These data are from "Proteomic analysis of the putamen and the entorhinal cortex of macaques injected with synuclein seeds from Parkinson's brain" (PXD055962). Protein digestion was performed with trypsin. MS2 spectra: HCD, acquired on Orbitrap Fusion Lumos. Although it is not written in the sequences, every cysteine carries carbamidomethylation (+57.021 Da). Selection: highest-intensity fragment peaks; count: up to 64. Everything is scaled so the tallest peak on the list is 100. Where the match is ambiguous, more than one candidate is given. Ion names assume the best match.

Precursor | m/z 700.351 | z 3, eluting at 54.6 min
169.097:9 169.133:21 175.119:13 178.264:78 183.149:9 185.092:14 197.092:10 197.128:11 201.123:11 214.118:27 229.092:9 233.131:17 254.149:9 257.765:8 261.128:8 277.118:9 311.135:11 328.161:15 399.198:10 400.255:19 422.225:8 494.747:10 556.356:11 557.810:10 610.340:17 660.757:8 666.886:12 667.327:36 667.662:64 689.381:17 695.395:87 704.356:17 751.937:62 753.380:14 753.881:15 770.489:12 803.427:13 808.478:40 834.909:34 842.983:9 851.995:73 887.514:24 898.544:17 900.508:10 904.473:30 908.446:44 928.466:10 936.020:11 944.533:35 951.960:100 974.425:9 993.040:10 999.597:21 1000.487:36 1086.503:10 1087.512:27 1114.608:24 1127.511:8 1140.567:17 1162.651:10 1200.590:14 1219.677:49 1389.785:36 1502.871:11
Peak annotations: 175.119 y1, 689.381 y5, 494.747 y8^2, 753.380 y12^2, 834.909 y13^2, 908.446 y14^2, 951.960 y15^2, 1000.487 y16^2, 667.327 y16^3, 197.128 b2, 169.133 a2, 667.662 y16^3 isotope, 753.881 y12^2 isotope
Peptide candidates:
1. VPSFYYRPTPSDCQLLR [99%]
Modified residues: only the fixed ones | Chemical formula: C95H143N25O27S | Calculated monoisotopic mass: 2098.0306 Da | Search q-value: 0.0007 | Neutral mass: 2098.031 Da | Order not fixed by the main ion series: Y6-T9, P10-D12, C13-L16
Probable second peptide in the scan: VNNASLIGLGYTQTLRPGVK, 3+, precursor 701.06. Ions: 214.118 b2, 328.161 b3, 399.198 b4, 400.255 y4, 556.356 y5, 770.489 y7, 898.544 y8, 999.597 y9, 1162.651 y10, 1219.677 y11, 1389.785 y13, 1502.871 y14